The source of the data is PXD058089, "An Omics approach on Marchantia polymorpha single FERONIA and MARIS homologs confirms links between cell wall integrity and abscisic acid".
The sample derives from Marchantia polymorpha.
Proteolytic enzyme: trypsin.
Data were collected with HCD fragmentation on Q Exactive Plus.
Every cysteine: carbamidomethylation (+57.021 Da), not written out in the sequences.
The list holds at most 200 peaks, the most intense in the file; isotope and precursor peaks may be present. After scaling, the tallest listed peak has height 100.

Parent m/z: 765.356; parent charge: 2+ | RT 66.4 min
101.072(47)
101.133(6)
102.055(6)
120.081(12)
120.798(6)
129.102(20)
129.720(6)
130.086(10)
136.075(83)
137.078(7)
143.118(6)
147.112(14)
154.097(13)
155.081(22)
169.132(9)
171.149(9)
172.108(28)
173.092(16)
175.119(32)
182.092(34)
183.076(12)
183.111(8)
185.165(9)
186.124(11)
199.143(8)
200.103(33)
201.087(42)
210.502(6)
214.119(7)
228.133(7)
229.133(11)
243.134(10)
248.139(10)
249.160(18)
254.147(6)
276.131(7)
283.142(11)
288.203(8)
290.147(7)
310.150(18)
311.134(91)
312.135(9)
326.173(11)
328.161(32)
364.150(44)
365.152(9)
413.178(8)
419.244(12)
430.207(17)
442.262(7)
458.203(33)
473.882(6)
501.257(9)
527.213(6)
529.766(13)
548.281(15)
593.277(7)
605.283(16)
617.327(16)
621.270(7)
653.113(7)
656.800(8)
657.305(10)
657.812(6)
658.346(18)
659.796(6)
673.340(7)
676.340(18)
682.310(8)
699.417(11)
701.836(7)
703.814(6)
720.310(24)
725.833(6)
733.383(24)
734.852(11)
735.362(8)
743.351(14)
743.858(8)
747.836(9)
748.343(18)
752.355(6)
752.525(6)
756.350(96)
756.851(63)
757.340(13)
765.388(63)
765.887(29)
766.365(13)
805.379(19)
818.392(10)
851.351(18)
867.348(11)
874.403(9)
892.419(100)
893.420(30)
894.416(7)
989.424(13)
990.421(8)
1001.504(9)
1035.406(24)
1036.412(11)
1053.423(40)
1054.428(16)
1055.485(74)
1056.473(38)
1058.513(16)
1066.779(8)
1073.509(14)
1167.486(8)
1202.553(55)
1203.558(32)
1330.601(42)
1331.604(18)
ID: QAQFYSEQEMLR
Match probability: 99%
Runners-up: none close
Formula: C66H100N18O22S
Bonds covered: 10 of 11
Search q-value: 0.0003
Precursor neutral mass: 1528.697 Da
Peak annotations: 101.07 (a1), 102.06 (imm E), 120.08 (imm F), 136.08 (imm Y), 137.08 (imm Y M+1), 172.11 (a2), 175.12 (y1), 182.09 (b2-H2O), 183.08 (b2-NH3), 200.10 (b2), 288.20 (y2), 310.15 (b3-H2O), 311.13 (b3-NH3), 312.14 (b3-NH3 M+1), 328.16 (b3), 419.24 (y3), 458.20 (b4-NH3), 527.21 (internal FYSE), 548.28 (y4), 621.27 (b5-NH3), 656.80 (y10-H2O 2+), 657.31 (y10-NH3 2+), 657.81 (y10-NH3 2+ M+1), 676.34 (y5), 756.35 (prec-H2O 2+), 756.85 (prec-H2O 2+ M+1), 805.38 (y6), 874.40 (y7-H2O), 892.42 (y7), 893.42 (y7 M+1), 894.42 (y7 M+2), 1055.49 (y8), 1202.55 (y9), 1203.56 (y9 M+1), 1330.60 (y10), 1331.60 (y10 M+1)